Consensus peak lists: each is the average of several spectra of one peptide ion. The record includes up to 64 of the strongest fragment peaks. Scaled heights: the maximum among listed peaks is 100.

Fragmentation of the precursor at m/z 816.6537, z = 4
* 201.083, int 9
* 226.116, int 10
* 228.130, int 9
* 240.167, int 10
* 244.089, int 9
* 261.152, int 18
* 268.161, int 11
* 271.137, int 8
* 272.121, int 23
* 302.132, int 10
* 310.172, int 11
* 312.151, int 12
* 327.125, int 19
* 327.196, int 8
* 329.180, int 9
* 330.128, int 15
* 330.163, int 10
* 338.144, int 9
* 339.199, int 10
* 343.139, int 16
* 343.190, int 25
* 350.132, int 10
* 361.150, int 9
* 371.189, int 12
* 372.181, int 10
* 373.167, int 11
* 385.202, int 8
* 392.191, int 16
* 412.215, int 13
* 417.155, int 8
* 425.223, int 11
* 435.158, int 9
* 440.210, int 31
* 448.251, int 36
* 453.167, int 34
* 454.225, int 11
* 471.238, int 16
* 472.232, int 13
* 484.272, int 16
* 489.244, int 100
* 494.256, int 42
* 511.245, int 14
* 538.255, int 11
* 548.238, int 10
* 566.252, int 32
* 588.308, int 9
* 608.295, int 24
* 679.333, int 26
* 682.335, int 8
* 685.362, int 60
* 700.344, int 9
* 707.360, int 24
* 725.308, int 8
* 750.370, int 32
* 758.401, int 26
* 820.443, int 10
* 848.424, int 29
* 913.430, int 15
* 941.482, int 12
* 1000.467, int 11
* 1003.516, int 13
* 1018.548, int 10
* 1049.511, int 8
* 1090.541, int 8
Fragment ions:
261.152,y2
392.191,y3
489.244,y4
588.308,y5
685.362,y6
343.190,y6(2+)
848.424,y7
1090.541,y9
201.083,b2
338.144,b3
453.167,b4
566.252,b5
679.333,b6
750.370,b7
913.430,b8
1000.467,b9
471.238,y4-H2O
435.158,b4-H2O
548.238,b5-H2O
538.255,a5
228.130,int(NI)
244.089,int(DQ)
271.137,int(GVN)
302.132,int(TAE)
312.151,int(LDT-H2O)
327.196,int(VNI)
330.163,int(LDT)
343.139,int(PMN)
350.132,int(SFD)
417.155,int(DTAE)
425.223,int(PVPM)
Ranking:
1) EAHDIIAYSFDQGVNILDTAEIYPVPMNK (prob. 99%)
Molecular formula: C147H223N35O47S
Matched intensity: 54%
Residues whose order the peaks leave open: E1-A2, F10-A20, E21-I22, N28-K29

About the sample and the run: The specimen is from Zea mays. Fragmentation was done with CID.